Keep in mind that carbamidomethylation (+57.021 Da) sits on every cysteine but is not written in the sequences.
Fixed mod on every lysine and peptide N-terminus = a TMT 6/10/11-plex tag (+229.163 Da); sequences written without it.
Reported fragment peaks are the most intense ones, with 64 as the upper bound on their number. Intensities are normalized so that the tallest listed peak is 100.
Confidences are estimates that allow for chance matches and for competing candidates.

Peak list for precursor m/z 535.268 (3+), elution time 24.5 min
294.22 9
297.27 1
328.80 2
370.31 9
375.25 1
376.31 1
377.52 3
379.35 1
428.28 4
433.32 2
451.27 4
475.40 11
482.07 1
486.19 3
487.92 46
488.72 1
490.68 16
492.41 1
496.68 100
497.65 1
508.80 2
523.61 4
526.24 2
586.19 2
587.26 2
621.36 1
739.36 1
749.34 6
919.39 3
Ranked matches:
#1 M(ox)PFQTS(ph)PGGK, probability 95%
Mods: oxidation on M1 and phosphorylation on S6
Explained intensity: 17%
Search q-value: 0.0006
Assignments:
mz,ion
490.68,y3 +GGK
587.26,y4 +P
294.22,y4++
428.28,y6++ +TS(ph)
749.34,b4
919.39,b6-H3PO4

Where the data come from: The specimen is from Homo sapiens. Sample conditions: strain: HEK293T; material: cells; extract: phosphopeptide enrichment (Fe-NTA); fraction: 6. Proteins were digested with trypsin. MS/MS on Orbitrap Fusion Lumos, fragmentation by CID. Fragments were measured at unit resolution, so match them within 0.5 m/z.